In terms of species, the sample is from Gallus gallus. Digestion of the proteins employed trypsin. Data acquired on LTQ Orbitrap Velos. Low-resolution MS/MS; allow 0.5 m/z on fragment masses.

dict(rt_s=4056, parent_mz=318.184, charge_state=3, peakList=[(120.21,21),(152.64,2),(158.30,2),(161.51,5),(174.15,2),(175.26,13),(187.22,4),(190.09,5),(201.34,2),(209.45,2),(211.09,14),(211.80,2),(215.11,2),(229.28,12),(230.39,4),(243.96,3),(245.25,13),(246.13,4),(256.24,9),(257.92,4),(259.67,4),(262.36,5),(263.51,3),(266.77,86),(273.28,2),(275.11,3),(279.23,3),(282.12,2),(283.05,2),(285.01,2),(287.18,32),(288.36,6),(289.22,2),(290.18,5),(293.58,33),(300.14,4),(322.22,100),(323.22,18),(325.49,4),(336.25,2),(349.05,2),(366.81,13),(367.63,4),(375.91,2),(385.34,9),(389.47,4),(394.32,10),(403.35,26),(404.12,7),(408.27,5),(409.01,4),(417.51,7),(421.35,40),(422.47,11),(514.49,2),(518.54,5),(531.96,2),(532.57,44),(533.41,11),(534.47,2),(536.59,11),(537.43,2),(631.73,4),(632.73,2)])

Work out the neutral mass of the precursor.
Neutral mass: 951.530 Da; formula: (m/z − 1.00728) × 3.

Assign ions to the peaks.
y(1) 175.26; y(2) 322.22; y(3) 421.35; y(4) 536.59; y(5)++ 325.49; b(3) 417.51; b(4) 532.57; b(4)++ 266.77; a(3) 389.47; y(6)++ or y(3)-H2O 403.35; immonium F 120.21; y(3) M+1 422.47; b(4) M+1 533.41; y(4) M+1 537.43

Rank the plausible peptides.
FRIDVFR 99%

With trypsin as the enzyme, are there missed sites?
1, located after R2.

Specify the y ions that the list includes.
y1, y2, y3, y4 and y5.